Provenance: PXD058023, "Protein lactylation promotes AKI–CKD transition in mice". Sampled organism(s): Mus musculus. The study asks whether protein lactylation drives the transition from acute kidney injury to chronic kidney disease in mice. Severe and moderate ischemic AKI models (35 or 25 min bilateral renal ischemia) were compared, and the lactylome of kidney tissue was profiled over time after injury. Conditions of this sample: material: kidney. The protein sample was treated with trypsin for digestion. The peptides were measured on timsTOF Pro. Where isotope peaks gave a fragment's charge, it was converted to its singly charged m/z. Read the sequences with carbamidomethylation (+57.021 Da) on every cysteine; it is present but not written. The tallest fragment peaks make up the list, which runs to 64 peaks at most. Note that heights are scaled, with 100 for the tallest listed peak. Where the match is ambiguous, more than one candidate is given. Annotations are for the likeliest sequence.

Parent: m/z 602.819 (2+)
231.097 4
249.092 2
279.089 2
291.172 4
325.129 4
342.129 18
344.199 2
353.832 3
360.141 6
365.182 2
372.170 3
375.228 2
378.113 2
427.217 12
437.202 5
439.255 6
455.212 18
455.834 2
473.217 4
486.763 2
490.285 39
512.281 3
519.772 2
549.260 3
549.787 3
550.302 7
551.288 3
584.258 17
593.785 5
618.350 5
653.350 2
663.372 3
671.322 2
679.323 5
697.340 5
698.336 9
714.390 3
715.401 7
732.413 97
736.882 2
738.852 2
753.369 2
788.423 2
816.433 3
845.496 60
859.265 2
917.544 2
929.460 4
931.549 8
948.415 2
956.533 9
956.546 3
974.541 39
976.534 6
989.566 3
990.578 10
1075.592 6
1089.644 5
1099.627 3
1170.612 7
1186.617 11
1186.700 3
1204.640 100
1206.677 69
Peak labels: 490.285 y_3, 732.413 y_5, 845.496 y_6, 974.541 y_7, 1075.592 y_8, 231.097 b_2, 360.141 b_3, 473.217 b_4, 956.533 y_7-H2O, 342.129 b_3-H2O, 455.212 b_4-H2O, 584.258 b_5-H2O, 697.340 b_6-H2O
Best candidate: ETELELK[hydroxyisobutyryl]EK
Match probability: 0.70
Alternatives: ETELELKEK[hydroxyisobutyryl] (confidence 0.20)
Too few site-determining ions to place the modification firmly.
Protein: Septin-8 (Septin8, Q8CHH9)